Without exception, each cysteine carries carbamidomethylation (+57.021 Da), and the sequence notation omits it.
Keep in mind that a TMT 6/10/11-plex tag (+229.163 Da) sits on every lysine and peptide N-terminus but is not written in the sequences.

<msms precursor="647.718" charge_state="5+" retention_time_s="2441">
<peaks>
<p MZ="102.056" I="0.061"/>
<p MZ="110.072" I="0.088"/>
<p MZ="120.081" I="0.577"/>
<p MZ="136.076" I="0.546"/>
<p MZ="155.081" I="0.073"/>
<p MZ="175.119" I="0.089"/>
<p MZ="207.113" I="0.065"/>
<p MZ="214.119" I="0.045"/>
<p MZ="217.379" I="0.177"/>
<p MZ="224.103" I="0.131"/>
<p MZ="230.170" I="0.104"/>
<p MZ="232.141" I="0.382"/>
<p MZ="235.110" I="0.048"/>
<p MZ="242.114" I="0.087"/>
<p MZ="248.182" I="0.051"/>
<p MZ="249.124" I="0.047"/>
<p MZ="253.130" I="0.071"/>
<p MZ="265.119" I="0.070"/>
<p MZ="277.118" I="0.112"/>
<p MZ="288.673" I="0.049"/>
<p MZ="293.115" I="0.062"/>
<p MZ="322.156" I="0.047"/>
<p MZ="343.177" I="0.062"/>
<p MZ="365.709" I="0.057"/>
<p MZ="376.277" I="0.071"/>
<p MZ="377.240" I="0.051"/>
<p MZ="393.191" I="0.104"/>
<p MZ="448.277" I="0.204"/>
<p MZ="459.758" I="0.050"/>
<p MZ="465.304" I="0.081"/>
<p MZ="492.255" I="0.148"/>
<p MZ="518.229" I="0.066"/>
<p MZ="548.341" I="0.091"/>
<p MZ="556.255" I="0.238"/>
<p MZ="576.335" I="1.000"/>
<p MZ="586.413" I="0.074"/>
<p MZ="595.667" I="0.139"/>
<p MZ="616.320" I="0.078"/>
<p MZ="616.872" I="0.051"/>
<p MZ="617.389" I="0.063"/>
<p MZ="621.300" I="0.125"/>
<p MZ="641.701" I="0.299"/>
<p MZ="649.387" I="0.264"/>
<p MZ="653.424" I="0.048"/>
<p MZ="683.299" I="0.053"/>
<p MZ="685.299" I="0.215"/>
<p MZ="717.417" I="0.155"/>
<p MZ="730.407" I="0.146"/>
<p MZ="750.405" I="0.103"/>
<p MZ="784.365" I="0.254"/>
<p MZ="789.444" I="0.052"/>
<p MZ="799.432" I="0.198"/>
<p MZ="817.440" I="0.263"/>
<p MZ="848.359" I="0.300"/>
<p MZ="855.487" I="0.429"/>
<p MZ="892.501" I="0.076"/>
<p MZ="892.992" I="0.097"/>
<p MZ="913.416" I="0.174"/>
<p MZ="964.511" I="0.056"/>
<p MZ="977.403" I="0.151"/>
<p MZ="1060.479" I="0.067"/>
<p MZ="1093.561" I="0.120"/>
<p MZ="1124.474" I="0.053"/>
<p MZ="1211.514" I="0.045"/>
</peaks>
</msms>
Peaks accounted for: y1+ 376.277 | b5+ 750.405 | immonium E 102.056 | immonium H 110.072 | immonium F 120.081 | immonium Y 136.076 | whole tag 230.170
Proposed sequence: QATYGYYLGNPAEFQDSSDHHTFK
Confidence: 60%
Next best: none close
Likely co-fragmented peptide: FAQPGSFEYEYAM[+15.9949]R, charge 3, m/z 647.64; its peaks: y1+ 175.119 | y2+ 322.156 | y3+ 393.191 | b2+ 448.277 | y4+ 556.255 | b3+ 576.335 | y5+ 685.299 | b5+ 730.407 | b6+ 817.440 | y6+ 848.359 | b7+ 964.511 | y7+ 977.403 | y8+ 1124.474

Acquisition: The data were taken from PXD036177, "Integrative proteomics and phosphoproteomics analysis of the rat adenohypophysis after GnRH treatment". Taxon: Rattus norvegicus. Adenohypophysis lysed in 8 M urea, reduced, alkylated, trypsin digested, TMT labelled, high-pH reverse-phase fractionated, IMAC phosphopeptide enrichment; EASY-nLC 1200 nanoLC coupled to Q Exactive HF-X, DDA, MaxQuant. The sample: material: adenohypophysis; multiplexed conditions: negative control and GnRH (gonadorelin) treated. The protein sample was treated with trypsin for digestion. How were the ions fragmented? By HCD.